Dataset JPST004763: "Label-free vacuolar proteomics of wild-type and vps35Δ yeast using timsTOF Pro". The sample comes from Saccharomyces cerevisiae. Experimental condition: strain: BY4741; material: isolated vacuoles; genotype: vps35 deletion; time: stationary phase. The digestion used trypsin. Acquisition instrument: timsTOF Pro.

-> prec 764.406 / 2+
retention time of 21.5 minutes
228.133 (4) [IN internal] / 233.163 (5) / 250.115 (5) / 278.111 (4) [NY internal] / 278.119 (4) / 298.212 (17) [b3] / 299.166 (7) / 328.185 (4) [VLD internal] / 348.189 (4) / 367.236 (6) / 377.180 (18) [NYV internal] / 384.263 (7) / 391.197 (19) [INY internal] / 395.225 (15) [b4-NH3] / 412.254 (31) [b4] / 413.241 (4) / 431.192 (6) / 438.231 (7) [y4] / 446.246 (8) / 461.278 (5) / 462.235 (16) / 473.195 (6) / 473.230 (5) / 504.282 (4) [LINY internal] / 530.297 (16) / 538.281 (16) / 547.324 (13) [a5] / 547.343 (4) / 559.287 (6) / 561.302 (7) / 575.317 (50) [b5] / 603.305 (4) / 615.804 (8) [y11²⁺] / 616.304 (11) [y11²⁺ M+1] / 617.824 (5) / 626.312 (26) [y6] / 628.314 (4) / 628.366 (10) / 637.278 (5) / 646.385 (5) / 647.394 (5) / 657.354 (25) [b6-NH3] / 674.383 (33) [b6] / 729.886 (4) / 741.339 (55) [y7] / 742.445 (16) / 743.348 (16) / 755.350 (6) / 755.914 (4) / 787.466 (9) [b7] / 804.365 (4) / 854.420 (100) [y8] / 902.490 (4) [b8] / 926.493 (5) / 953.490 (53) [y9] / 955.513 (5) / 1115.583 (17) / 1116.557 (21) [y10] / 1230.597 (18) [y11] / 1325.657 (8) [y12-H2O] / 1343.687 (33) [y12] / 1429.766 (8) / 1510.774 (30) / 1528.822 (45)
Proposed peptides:
- ALINYVLDSTGYAK [99%]
Modifications: none; Elemental formula: C70H110N16O22; Theoretical neutral mass: 1526.7981 Da; Backbone bonds with an ion: 8 of 13; Source protein: Sterol esterase 2 (YEH2, Q07950); Position in protein: 267-280; Organism: Saccharomyces cerevisiae; Measured neutral mass: 1526.797 Da; Stretches of unproven order: A1-L2, S9-T10, G11-K14